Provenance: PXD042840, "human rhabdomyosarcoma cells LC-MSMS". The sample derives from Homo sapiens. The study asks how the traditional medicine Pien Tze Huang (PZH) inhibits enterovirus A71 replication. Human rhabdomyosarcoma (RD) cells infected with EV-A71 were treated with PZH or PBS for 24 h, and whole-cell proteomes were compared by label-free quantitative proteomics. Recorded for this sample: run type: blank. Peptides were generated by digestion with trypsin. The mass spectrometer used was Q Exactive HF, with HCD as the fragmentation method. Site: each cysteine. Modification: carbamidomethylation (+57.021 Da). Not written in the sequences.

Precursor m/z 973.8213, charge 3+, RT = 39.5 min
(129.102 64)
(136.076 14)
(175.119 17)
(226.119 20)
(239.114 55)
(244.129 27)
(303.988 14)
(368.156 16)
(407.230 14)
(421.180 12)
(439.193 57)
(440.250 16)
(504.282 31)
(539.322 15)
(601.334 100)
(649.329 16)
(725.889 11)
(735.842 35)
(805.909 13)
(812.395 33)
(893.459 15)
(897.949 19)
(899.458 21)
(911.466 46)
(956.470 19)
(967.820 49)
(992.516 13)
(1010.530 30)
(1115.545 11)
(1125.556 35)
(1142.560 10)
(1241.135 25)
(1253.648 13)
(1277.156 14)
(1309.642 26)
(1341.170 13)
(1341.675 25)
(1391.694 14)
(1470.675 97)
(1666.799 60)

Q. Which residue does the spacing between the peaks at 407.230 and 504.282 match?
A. The gap is 97.052, which matches proline (P), residue mass 97.053.

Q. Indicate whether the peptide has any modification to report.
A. No, there is none to report.

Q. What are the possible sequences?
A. HTEAPLYVVDKPVPEESEGPGSPPPYK
Est. probability: 0.99

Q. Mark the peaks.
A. 129.102 is y1-H2O, 136.076 is immonium Y, 239.114 is b2, 244.129 is y4-NH3++, 368.156 is b3, 407.230 is y3, 421.180 is b4-H2O, 439.193 is b4, 440.250 is internal-VDKP, 504.282 is y4, 601.334 is y5, 649.329 is b6, 735.842 is y14++, 812.395 is b7, 893.459 is b8-H2O, 897.949 is y17++, 899.458 is y9, 911.466 is b8, 967.820 is prec-H2O+++, 992.516 is b9-H2O, 1010.530 is b9, 1115.545 is y11, 1125.556 is b10, 1241.135 is y23++, 1253.648 is b11, 1341.170 is y25++, 1341.675 is y25++ 13C, 1391.694 is y26++, 1470.675 is y14, 1666.799 is y16

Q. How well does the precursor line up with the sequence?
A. Theoretical m/z = 973.8185, thus error = +2.8 ppm.